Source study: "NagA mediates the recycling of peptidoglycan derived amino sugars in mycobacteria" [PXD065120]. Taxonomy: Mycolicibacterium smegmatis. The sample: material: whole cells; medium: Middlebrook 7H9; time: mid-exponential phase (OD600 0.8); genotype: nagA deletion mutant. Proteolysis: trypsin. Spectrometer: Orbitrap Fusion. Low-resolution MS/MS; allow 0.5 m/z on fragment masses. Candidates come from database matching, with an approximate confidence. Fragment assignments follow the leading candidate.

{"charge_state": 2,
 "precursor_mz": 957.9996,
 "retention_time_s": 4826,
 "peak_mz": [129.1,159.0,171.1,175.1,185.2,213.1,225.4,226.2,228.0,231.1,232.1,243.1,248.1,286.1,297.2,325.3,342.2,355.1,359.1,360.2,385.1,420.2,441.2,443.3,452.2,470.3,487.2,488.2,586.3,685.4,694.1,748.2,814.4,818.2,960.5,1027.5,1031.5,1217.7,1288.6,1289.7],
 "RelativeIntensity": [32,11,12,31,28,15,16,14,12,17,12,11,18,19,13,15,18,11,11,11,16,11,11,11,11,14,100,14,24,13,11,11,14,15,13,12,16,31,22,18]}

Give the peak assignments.
175.1 -> y1; 487.2 -> y4; 586.3 -> y5; 685.4 -> y6; 960.5 -> y8; 1031.5 -> y9; 1217.7 -> y11; 1288.6 -> y12; 213.1 -> b2; 385.1 -> b4; 286.1 -> y2-NH3; 814.4 -> y15-H2O 2+; 185.2 -> a2; 470.3 -> a5; 488.2 -> y4 13C; 1289.7 -> y12 13C

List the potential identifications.
LVGDIEAGEAFQVVPSQR
Assignment confidence: almost certain, 99%
Alternative assignments: none in contention